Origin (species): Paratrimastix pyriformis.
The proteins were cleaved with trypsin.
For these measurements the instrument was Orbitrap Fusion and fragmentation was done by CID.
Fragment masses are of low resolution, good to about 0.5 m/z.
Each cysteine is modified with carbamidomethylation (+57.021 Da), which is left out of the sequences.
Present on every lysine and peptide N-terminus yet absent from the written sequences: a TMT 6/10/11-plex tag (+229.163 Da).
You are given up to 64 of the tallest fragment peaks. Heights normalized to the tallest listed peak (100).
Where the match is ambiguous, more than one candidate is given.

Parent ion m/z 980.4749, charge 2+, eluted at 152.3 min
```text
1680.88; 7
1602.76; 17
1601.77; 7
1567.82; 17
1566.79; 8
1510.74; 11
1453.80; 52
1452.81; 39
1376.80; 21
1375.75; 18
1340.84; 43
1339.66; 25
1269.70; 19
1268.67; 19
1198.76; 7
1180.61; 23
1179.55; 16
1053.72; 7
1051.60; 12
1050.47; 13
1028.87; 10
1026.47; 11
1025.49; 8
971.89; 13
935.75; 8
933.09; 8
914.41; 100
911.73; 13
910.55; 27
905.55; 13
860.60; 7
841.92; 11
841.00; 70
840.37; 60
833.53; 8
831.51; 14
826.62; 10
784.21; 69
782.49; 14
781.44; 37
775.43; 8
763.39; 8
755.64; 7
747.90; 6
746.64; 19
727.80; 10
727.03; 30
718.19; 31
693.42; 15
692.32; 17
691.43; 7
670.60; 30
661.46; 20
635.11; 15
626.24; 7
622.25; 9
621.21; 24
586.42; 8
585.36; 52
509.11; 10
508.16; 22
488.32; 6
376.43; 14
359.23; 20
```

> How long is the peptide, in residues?
Residues: 17.

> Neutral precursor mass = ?
(m/z − 1.00728) × 2 = 1958.935 Da.

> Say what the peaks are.
y5+ at 508.16, y7+ at 692.32, y11+ at 1050.47, y12+ at 1179.55, y14+ at 1375.75, y16+ at 1601.77, b1+ at 359.23, b3+ at 585.36, b5+ at 781.44, b6+ at 910.55, b7+ at 1025.49, b10+ at 1268.67, b11+ at 1339.66, b12+ at 1452.81, b14+ at 1566.79, y8+ or b5-H2O+ at 763.39, b3+ isotope at 586.42, b5+ isotope at 782.49, b6+ isotope at 911.73, b10+ isotope at 1269.70

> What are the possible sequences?
* EPEPVEDDGAALGGLFD [very high]